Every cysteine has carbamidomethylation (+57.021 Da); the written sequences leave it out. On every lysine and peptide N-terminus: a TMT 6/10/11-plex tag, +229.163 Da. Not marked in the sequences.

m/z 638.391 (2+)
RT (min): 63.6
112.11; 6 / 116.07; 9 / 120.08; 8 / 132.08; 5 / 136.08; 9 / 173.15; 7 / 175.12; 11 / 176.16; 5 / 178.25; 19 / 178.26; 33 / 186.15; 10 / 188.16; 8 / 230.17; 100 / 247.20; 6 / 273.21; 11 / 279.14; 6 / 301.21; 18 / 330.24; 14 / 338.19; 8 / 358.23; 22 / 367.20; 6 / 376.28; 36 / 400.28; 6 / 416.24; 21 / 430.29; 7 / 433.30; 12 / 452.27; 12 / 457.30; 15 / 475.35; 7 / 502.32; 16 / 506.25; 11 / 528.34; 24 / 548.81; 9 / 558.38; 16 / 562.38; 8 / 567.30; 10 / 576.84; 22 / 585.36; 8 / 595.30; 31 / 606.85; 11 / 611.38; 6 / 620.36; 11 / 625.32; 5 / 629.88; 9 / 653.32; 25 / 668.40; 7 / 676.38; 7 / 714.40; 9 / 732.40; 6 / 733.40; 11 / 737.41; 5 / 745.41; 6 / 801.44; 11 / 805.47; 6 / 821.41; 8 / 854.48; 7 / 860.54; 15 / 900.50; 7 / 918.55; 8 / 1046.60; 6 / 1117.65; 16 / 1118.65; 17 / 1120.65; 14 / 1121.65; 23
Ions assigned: [(230.17, "intact tag"), (330.24, "a1+"), (358.23, "b1+"), (376.28, "y1+"), (475.35, "y2+"), (562.38, "y3+"), (585.36, "b3+"), (629.88, "p-NH3++"), (714.40, "b4+"), (801.44, "b5+"), (805.47, "y5+"), (900.50, "b6+"), (918.55, "y6+")]
Call: QLNESVK, probability 99%
PTMs: only the fixed ones
Chemical formula: C50[13C]8H100N12[15N]2O17
Calculated monoisotopic mass: 1274.7600 Da
Explained intensity: 29%
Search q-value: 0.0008
Protein: Formamidopyrimidine-DNA glycosylase (Dhaf_0761, B8FW39)
Location: 13-19
Order taken from the database: none

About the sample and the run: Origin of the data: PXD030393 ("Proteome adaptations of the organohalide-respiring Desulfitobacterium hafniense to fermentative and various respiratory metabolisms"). Origin (species): Desulfitobacterium hafniense DCB-2. Conditions of this sample: strain: DCB-2; material: cells; extract: OFF-Gel peptide fraction; fraction: 06. Peptides were generated by digestion with trypsin. Precursors were fragmented using HCD; instrument: Orbitrap Fusion Lumos.